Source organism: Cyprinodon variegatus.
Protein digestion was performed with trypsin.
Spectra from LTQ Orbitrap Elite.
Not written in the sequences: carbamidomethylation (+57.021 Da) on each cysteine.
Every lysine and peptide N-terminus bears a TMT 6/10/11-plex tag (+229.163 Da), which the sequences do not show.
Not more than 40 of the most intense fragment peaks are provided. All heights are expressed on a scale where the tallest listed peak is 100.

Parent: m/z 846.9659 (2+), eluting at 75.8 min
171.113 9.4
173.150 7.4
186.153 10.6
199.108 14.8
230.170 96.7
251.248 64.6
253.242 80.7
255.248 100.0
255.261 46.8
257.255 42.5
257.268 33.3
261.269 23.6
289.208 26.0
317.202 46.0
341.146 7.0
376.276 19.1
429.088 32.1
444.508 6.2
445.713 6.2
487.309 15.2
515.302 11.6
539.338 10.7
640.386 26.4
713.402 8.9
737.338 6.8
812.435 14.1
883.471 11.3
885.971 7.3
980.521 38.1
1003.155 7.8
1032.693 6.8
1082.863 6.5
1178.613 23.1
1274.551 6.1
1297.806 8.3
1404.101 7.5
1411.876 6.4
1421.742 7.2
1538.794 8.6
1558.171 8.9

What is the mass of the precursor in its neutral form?
Subtract 1.00728 from the m/z and multiply the result by 2: 1691.917 Da.

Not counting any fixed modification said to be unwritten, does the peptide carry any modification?
Negative.

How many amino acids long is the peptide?
A total of 12 residues.

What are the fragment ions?
376.276 = y1 +K, 539.338 = y2 +Y, 640.386 = y3 +T, 812.435 = y5 +GD, 883.471 = y6 +A, 980.521 = y7 +P, 317.202 = b1 +S, 515.302 = b3 +PT, 713.402 = b5 +PT, 289.208 = a1, 487.309 = a3, 341.146 = int PAGD, 230.170 = intact tag

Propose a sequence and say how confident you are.
SPTPTPAGDTYK
Confidence in the match: 0.99
Lower-ranked matches: nothing close

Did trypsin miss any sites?
Zero missed sites.

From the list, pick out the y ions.
y1, y2, y3, y5, y6 and y7.